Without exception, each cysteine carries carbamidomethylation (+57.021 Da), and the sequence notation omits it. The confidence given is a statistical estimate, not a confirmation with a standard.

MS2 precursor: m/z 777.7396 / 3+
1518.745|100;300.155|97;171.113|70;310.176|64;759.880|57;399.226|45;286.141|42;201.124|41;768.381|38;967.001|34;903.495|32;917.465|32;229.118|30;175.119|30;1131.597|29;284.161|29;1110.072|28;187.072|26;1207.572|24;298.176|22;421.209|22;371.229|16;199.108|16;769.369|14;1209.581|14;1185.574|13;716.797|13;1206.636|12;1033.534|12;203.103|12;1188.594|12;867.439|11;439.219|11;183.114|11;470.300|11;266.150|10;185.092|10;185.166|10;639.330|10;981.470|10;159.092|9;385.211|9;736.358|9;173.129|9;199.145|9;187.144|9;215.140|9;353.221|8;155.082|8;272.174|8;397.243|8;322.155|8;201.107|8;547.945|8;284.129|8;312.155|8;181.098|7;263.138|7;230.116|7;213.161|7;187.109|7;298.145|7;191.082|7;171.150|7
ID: unassigned
Measured neutral mass: 2330.197 Da

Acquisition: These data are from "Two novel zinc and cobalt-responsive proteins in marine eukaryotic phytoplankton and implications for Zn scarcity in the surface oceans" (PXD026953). Recorded for this sample: organism: Thalassiosira pseudonana; strain: CCMP1335; material: whole cells; treatment: cobalt added (no zinc); time: log phase; medium: EDTA-buffered trace metal seawater medium. The protein sample was treated with trypsin for digestion. Instrument of acquisition: Q Exactive.